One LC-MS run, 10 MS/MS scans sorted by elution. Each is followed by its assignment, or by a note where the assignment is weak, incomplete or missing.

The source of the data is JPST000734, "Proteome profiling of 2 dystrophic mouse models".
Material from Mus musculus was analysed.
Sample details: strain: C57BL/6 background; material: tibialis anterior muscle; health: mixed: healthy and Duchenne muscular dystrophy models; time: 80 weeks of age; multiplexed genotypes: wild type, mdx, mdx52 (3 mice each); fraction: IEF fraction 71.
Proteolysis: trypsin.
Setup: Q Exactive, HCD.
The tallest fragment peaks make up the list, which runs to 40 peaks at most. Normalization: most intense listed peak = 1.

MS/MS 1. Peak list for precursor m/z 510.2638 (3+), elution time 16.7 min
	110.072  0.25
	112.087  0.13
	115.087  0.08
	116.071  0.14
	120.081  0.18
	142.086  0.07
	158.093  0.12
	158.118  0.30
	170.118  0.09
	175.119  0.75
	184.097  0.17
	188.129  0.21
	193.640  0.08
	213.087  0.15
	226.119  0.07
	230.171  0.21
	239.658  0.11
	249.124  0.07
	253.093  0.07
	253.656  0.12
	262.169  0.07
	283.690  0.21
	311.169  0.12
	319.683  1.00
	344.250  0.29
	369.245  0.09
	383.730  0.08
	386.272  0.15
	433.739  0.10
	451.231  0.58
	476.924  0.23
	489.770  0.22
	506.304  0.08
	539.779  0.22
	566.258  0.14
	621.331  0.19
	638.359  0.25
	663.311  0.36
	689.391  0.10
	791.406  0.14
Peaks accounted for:
- 110.07: imm H
- 112.09: imm R-NH3
- 120.08: imm F
- 158.09: y1-NH3
- 175.12: y1
- 193.64: b1++
- 213.09: int(PD)
- 226.12: y3++
- 230.17: intact tag
- 253.09: int(HD)
- 253.66: b2-NH3++
- 262.17: b2++
- 311.17: b3-NH3++
- 319.68: b3++
- 386.27: b1
- 433.74: b4++
- 451.23: y3
- 506.30: b2-NH3
- 539.78: b6++
- 566.26: y4
- 621.33: b3-NH3
- 638.36: b3
- 663.31: y5
Proposed sequence: (+229.16)-RHDK(+100.02)PDFER
Match confidence: fairly confident, 90%
Explained intensity: 67%
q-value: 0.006
Protein's organism: Mus musculus

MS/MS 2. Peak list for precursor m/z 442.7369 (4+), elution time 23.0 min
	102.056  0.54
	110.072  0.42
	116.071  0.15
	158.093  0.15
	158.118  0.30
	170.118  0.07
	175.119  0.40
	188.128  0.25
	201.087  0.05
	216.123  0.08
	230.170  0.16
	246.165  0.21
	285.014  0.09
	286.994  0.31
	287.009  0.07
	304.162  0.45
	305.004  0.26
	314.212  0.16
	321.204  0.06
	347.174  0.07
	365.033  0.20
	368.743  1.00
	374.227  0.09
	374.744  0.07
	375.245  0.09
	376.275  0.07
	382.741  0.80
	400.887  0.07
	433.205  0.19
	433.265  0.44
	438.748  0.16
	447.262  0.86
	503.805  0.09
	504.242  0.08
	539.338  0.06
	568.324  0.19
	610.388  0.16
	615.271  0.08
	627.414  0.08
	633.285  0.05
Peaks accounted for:
- 102.06: imm E
- 110.07: imm H
- 158.09: y1-NH3
- 175.12: y1
- 201.09: int(EA)
- 230.17: intact tag
- 304.16: y2
- 314.21: b3++
- 374.23: b4-NH3++
- 382.74: b4++
- 433.21: y3
- 438.75: b5-NH3++
- 447.26: b5++
- 503.81: b6++
- 504.24: y4
- 568.32: b7++
- 610.39: b3-NH3
- 615.27: y5-H2O
- 627.41: b3
- 633.29: y5
Proposed sequence: (+229.16)-R(+14.02)VQHELEEAEER
Match confidence: fairly confident, 85%
Alternatives: something unlisted - doubtful, 15%
Explained intensity: 57%
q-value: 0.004
Protein's organism: Mus musculus

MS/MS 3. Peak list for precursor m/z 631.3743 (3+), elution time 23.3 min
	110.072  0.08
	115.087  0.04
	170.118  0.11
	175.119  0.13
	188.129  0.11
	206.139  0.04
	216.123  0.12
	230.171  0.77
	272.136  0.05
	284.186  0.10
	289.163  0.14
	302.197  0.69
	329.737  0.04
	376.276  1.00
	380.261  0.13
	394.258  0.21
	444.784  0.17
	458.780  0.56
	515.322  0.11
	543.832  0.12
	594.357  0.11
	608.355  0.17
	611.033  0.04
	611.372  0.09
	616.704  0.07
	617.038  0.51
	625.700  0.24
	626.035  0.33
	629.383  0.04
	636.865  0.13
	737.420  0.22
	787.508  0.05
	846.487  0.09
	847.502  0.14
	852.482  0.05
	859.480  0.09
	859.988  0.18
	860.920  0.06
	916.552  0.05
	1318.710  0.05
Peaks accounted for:
- 230.17: intact tag
- 329.74: b2++
- 376.28: y1
- 394.26: b3++
- 458.78: b4++
- 515.32: b5++
- 543.83: b6++
- 608.36: b7++
- 636.87: b8++
- 787.51: b3
- 916.55: b4
Proposed sequence: (+229.16)-AK(+229.16)EELGEGSRK(+229.16) isolated at M+1
Match confidence: fairly confident, 90%
Explained intensity: 43%
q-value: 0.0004
Protein's organism: Mus musculus

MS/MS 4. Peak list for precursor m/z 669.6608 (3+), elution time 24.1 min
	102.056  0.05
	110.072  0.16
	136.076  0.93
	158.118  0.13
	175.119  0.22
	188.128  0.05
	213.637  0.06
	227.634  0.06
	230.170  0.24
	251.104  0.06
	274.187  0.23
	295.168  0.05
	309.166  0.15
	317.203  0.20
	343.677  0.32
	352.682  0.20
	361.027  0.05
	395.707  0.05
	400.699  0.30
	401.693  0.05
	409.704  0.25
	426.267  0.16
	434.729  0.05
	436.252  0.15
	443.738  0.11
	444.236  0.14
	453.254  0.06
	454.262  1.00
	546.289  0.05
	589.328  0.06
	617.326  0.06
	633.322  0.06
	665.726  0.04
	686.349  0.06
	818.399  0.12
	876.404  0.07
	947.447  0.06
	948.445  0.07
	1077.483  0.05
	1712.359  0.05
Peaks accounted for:
- 102.06: imm E
- 110.07: imm H
- 136.08: imm Y
- 175.12: y1
- 227.63: b2++
- 230.17: intact tag
- 251.10: int(YS)
- 274.19: y2
- 309.17: b3++
- 317.20: b1
- 343.68: b4-H2O++
- 352.68: b4++
- 400.70: b5-H2O++
- 409.70: b5++
- 426.27: a2
- 436.25: b2-H2O
- 454.26: b2
- 546.29: y4
- 589.33: a3
- 617.33: b3
- 633.32: y5
- 686.35: b4-H2O
- 818.40: b5
- 876.40: y7
- 947.45: y8
- 948.45: y8 M+1
Proposed sequence: (+229.16)-SHYSNIEANESE(+14.02)EVR
Match confidence: tentative, 45%
Alternatives: (+229.16)-SHYSNIEANESEE(+14.02)VR - tentative, 45%
Same sequence; the site is what is uncertain.
Protein's organism: Mus musculus

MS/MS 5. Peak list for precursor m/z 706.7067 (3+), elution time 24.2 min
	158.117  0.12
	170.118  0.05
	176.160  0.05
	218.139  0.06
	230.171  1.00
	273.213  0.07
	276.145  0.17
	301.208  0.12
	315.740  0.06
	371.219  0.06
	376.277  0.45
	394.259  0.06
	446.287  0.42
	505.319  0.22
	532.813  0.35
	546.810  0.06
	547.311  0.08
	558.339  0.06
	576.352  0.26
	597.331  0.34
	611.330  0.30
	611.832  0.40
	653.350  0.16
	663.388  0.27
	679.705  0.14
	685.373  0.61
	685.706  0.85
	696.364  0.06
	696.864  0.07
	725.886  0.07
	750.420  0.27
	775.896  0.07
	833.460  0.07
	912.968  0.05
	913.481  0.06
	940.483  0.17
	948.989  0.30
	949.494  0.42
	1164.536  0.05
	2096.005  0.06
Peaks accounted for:
- 230.17: intact tag
- 273.21: a1
- 301.21: b1
- 376.28: y1
- 394.26: b3++
- 505.32: y2
- 546.81: b5++
- 547.31: b5++ M+1
- 576.35: y3
- 611.33: b6++
- 611.83: b6++ M+1
- 663.39: y4
- 685.37: prec-CH4SO+++
- 685.71: prec-CH4SO+++ M+1
- 750.42: y5
- 833.46: y6-CH4SO
Proposed sequence: (+229.16)-AK(+229.16)ESW(+31.99)EM(+15.99)SSAEK(+229.16)
Match confidence: fairly confident, 85%
Alternatives: something unlisted - doubtful, 15%
Explained intensity: 60%
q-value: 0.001
Protein's organism: Mus musculus

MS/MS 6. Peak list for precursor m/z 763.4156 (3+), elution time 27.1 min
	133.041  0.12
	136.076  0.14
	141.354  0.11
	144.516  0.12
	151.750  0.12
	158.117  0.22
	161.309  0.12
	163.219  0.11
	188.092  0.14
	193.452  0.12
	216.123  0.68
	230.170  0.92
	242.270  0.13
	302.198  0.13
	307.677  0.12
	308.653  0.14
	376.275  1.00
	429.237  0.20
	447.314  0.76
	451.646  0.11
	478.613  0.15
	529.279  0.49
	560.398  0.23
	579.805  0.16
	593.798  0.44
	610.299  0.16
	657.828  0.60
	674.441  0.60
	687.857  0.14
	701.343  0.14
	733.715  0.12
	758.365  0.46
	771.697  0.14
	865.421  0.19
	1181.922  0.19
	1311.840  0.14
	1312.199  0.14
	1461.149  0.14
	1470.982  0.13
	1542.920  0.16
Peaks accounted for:
- 230.17: intact tag
- 376.28: y1
- 429.24: b5++
- 447.31: y2
- 529.28: b7++
- 560.40: y3
- 593.80: b8++
- 657.83: b9++
- 674.44: y4
- 701.34: b10++
- 758.37: b11++
Proposed sequence: (+229.16)-RQAE(+14.02)EAEEQSNVNLAK(+229.16)
Match confidence: tentative, 40%
Alternatives: (+229.16)-RQAEE(+14.02)AEEQSNVNLAK(+229.16) - tentative, 40%; (+229.16)-R(+14.02)QAEEAEEQSNVNLAK(+229.16) - doubtful, 5%
Same sequence; the site is what is uncertain.

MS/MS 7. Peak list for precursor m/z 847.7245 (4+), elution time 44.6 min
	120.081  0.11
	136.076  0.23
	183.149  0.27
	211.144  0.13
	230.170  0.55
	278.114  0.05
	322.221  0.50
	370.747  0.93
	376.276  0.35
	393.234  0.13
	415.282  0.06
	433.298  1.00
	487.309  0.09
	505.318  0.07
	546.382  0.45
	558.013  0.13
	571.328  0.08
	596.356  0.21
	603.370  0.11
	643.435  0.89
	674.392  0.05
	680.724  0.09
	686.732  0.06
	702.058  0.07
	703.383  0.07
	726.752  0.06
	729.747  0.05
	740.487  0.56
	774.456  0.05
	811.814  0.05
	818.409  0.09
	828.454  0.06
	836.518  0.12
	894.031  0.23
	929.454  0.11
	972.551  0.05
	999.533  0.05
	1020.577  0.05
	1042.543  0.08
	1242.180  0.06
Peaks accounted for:
- 120.08: imm F
- 136.08: imm Y
- 183.15: int(PL-CO)
- 211.14: int(PL)
- 230.17: intact tag
- 278.11: int(YN)
- 322.22: y4++
- 370.75: y5++
- 376.28: y1
- 415.28: b3++
- 433.30: y2
- 487.31: int(K(+229.16)E)
- 546.38: y3
- 558.01: b8+++
- 596.36: b9+++
- 643.44: y4
- 740.49: y5
- 836.52: b8++
- 894.03: b9++
Proposed sequence: (+229.16)-LK(+229.16)EIEK(+229.16)QDDM(+15.99)TSFYNTPPLGK(+229.16) isolated at M+1
Match confidence: fairly confident, 90%
Explained intensity: 82%
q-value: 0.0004
Protein's organism: Mus musculus

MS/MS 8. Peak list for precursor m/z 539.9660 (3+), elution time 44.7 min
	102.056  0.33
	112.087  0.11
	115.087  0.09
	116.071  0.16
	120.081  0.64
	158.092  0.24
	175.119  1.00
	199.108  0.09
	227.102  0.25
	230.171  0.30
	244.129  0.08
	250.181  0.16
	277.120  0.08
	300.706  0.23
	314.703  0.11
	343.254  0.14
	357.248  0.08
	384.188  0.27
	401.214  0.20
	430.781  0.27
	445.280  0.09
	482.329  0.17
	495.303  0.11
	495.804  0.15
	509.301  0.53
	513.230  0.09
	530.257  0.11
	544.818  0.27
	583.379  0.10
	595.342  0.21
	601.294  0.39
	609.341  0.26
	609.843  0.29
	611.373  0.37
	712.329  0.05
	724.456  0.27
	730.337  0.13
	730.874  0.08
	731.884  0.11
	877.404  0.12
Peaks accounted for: nothing assigned
Proposed sequence: unidentified

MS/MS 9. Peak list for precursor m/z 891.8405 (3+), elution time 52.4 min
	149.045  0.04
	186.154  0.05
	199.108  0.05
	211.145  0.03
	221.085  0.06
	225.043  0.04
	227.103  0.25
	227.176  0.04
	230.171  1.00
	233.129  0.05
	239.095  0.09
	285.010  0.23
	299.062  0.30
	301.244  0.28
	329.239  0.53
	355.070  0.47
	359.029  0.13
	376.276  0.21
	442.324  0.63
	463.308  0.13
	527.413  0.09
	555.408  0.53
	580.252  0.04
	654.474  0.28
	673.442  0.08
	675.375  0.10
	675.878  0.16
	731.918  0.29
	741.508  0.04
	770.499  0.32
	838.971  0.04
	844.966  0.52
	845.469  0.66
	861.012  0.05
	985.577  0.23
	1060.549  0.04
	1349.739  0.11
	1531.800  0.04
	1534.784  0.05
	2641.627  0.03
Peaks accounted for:
- 199.11: int(PE-CO)
- 211.15: int(PL)
- 227.10: int(PE)
- 227.18: int(LI)
- 230.17: intact tag
- 301.24: a1
- 329.24: b1
- 376.28: y1
- 442.32: b2
- 463.31: y2
- 527.41: a3
- 555.41: b3
- 580.25: int(P(+15.99)YM(+15.99)R)
- 654.47: b4
- 673.44: y4
- 675.38: y9++
- 731.92: y10++
- 741.51: b5
- 770.50: y5
- 844.97: y12++
- 845.47: y12++ M+1
- 985.58: b7
- 1349.74: y9
Proposed sequence: (+229.16)-VLIVSEDPELP(+15.99)YM(+15.99)RPPLSK(+229.16)
Match confidence: leaning, 70%
Alternatives: something unlisted - doubtful, 30%

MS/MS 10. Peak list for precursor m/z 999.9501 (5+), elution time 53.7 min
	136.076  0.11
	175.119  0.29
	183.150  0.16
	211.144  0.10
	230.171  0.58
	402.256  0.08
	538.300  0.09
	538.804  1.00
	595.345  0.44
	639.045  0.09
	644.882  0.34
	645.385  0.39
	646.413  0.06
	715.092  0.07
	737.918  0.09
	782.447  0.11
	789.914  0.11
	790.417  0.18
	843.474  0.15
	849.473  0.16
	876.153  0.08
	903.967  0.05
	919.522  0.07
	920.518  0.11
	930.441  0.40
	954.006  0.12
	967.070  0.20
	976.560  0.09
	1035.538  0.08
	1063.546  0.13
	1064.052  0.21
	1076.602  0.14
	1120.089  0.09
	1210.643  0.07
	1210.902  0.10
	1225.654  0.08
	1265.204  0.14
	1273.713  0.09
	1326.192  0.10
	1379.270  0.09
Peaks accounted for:
- 136.08: imm Y
- 175.12: y1
- 183.15: int(PL-CO)
- 211.14: int(PL)
- 230.17: intact tag
- 402.26: b3++
- 538.80: b6++
- 595.35: b7++
- 644.88: b8++
- 645.39: b8++ M+1
- 715.09: b13+++
- 737.92: b9++
- 782.45: b15+++
- 789.91: y11++
- 790.42: y11++ M+1
- 849.47: b18+++
- 903.97: y13++
- 919.52: b20+++
- 930.44: y8
- 967.07: b11++
- 1063.55: y16++
- 1064.05: y16++ M+1
- 1076.60: b6
- 1120.09: y17++
- 1265.20: b18-NH3++
- 1273.71: b18++
Proposed sequence: (+229.16)-SK(+229.16)ESADLVWTK(+229.16)PLSDGGSPILGYVVEYQK(+229.16)PGTAQWDR isolated at M+1
Match confidence: fairly confident, 90%
Explained intensity: 81%
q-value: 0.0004
Protein's organism: Mus musculus